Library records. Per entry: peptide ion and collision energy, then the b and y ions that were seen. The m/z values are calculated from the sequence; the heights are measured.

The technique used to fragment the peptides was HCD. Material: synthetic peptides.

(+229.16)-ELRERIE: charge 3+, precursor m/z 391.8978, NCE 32
148.060 , 14 [y1]
261.145 , 4 [y2]
314.703 , 12 [b3^2+]
359.213 , 71 [b1]
379.224 , 7 [b4^2+]
408.240 , 100 [y6^2+]
417.246 , 12 [y3]
457.274 , 9 [b5^2+]
472.297 , 8 [b2]
546.288 , 21 [y4]

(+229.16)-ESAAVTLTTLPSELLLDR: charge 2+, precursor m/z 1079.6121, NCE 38
175.119 , 79 [y1]
290.146 , 6 [y2]
359.213 , 48 [b1]
403.230 , 7 [y3]
446.245 , 38 [b2]
516.314 , 7 [y4]
517.282 , 57 [b3]
588.319 , 100 [b4]
629.398 , 22 [y5]
687.387 , 60 [b5]
758.441 , 3 [y6]
788.435 , 36 [b6]
845.473 , 2 [y7]
900.509 , 1 [y17^2+]
901.519 , 16 [b7]
942.525 , 31 [y8]
1002.567 , 11 [b8]
1055.609 , 10 [y9]
1103.615 , 6 [b9]
1156.657 , 9 [y10]
1216.699 , 4 [b10]
1257.705 , 17 [y11]
1370.789 , 10 [y12]
1471.837 , 20 [y13]
1570.905 , 8 [y14]
1641.942 , 6 [y15]
1642.910 , 3 [b14]
1712.979 , 2 [y16]
1800.011 , 3 [y17]

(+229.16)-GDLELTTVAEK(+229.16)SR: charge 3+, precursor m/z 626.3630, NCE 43
175.119 , 26 [y1]
262.151 , 8 [y2]
287.192 , 7 [b1]
310.208 , 11 [y3^2+]
374.729 , 2 [y4^2+]
402.219 , 64 [b2]
410.248 , 5 [y5^2+]
459.782 , 6 [y6^2+]
510.306 , 6 [y7^2+]
515.303 , 40 [b3]
560.830 , 6 [y8^2+]
617.372 , 13 [y9^2+]
619.409 , 10 [y3]
644.345 , 100 [b4]
681.893 , 3 [y10^2+]
738.435 , 7 [y11^2+]
748.451 , 5 [y4]
757.429 , 28 [b5]
795.949 , 2 [y12^2+]
819.489 , 19 [y5]
851.985 , 7 [b12^2+]
858.477 , 11 [b6]
918.557 , 9 [y6]
959.525 , 7 [b7]
1019.605 , 8 [y7]
1058.593 , 3 [b8]
1120.652 , 11 [y8]
1233.736 , 6 [y9]
1362.779 , 2 [y10]

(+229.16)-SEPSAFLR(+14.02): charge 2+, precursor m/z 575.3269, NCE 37
189.135 , 100 [y1]
302.219 , 6 [y2]
317.202 , 24 [b1]
352.708 , 1 [y6^2+]
446.245 , 58 [b2]
449.287 , 4 [y3]
520.324 , 3 [y4]
543.298 , 3 [b3]
607.356 , 4 [y5]
630.330 , 14 [b4]
701.367 , 61 [b5]
704.409 , 59 [y6]
833.452 , 9 [y7]
848.435 , 50 [b6]
961.519 , 15 [b7]

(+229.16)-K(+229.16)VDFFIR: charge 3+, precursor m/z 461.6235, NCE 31
175.119 , 59 [y1]
288.203 , 1 [y2]
294.218 , 12 [b1^2+]
343.752 , 7 [b2^2+]
401.265 , 100 [b3^2+]
435.271 , 3 [y3]
474.800 , 43 [b4^2+]
548.334 , 93 [b5^2+]
582.340 , 45 [y4]
604.876 , 37 [b6^2+]
697.367 , 9 [y5]
796.435 , 8 [y6]
948.592 , 2 [b4]
1095.660 , 3 [b5]

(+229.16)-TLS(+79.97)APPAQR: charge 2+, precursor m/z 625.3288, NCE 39
175.119 , 100 [y1]
303.178 , 8 [y2]
331.218 , 49 [b1]
444.302 , 23 [b2]
471.267 , 9 [y4]
568.320 , 66 [y5]
639.357 , 32 [y6]
682.337 , 5 [b4]

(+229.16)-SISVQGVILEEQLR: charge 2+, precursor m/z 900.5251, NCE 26
175.119 , 1 [y1]
288.203 , 1 [y2]
317.202 , 1 [b1]
416.262 , 1 [y3]
430.286 , 1 [b2]
517.318 , 1 [b3]
545.304 , 1 [y4]
616.387 , 1 [b4]
674.347 , 1 [y5]
744.445 , 1 [b5]
787.431 , 1 [y6]
801.467 , 1 [b6]
900.515 , 100 [y7]
1013.619 , 1 [b8]
1056.605 , 1 [y9]
1126.703 , 1 [b9]
1184.663 , 1 [y10]
1255.746 , 1 [b10]
1283.732 , 1 [y11]
1370.764 , 1 [y12]
1483.848 , 1 [y13]
1625.931 , 1 [b13]

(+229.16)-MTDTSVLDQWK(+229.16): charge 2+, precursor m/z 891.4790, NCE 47
361.211 , 62 [b1]
376.276 , 49 [y1]
462.258 , 17 [b2]
562.355 , 15 [y2]
577.285 , 100 [b3]
678.333 , 30 [b4]
690.414 , 6 [y3]
765.365 , 30 [b5]
805.441 , 3 [y4]
864.433 , 5 [b6]
1092.544 , 5 [b8]

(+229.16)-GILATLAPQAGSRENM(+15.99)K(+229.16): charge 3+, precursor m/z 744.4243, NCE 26
287.192 , 45 [b1]
376.276 , 34 [y1]
400.276 , 79 [b2]
513.360 , 61 [b3]
523.311 , 3 [y2]
569.298 , 4 [y8^2+]
584.397 , 52 [b4]
633.327 , 4 [y9^2+]
637.354 , 8 [y3]
681.854 , 27 [y10^2+]
733.438 , 15 [b13^2+]
766.397 , 6 [y4]
773.914 , 13 [y12^2+]
797.959 , 12 [b14^2+]
798.529 , 58 [b6]
824.438 , 22 [y13^2+]
854.981 , 8 [b15^2+]
859.956 , 24 [y14^2+]
869.566 , 100 [b7]
916.499 , 29 [y15^2+]
928.499 , 14 [b16^2+]
973.041 , 7 [y16^2+]
1094.677 , 5 [b9]
1362.700 , 13 [y10]

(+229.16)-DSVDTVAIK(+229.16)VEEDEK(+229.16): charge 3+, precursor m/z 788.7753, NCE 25
376.276 , 33 [y1]
505.318 , 67 [y2]
646.325 , 33 [b4]
860.001 , 67 [y11^2+]
930.504 , 100 [b13^2+]